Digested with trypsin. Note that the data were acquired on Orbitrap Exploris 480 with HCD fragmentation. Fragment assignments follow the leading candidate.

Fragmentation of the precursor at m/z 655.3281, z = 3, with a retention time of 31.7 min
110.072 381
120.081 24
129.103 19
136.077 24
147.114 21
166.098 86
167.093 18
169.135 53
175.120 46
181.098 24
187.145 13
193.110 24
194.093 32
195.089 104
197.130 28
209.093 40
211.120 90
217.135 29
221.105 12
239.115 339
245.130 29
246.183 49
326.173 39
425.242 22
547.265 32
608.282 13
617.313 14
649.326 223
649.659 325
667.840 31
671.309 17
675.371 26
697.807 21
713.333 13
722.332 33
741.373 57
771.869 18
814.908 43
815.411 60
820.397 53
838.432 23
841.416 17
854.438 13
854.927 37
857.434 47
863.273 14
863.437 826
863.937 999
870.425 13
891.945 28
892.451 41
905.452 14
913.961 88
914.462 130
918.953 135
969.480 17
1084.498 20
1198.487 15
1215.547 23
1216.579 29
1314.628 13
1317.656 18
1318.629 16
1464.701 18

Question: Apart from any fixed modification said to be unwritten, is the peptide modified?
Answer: Negative.

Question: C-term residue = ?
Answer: Arginine, symbol R.

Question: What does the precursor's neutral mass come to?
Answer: First m/z − 1.00728, then × 3: 1962.962 Da.

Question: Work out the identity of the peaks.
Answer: 175.120 is y1 +R, 857.434 is y6, 617.313 is y9++ +GYR, 667.840 is y10++ +T, 741.373 is y11++ +F, 814.908 is y12++ +F, 863.437 is y13++ +P, 913.961 is y14++ +T, 239.115 is b2 +HT, 1317.656 is y10-NH3, 1464.701 is y11-NH3, 854.438 is y13-H2O++, 854.927 is y13-NH3++, 905.452 is y14-NH3++, 221.105 is b2-H2O, 211.120 is a2, 649.326 is precursor-H2O+++, 649.659 is precursor-NH3+++, 217.135 is internal PF-CO, 245.130 is internal PF, 713.333 is internal PFFTGY, 110.072 is imm. H, 120.081 is imm. F, 136.077 is imm. Y, 815.411 is y12++ 13C, 863.937 is y13++ 13C, 914.462 is y14++ 13C

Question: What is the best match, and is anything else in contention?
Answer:
1) HTPFFTGYRPQFYFR 99%
Probably co-isolated: EPVPVEVMDMYGEKDVK (3+, m/z 655.65): 147.114 is y1, 246.183 is y2, 326.173 is b3, 675.371 is y6, 838.432 is y7, 969.480 is y8, 1084.498 is y9, 1215.547 is y10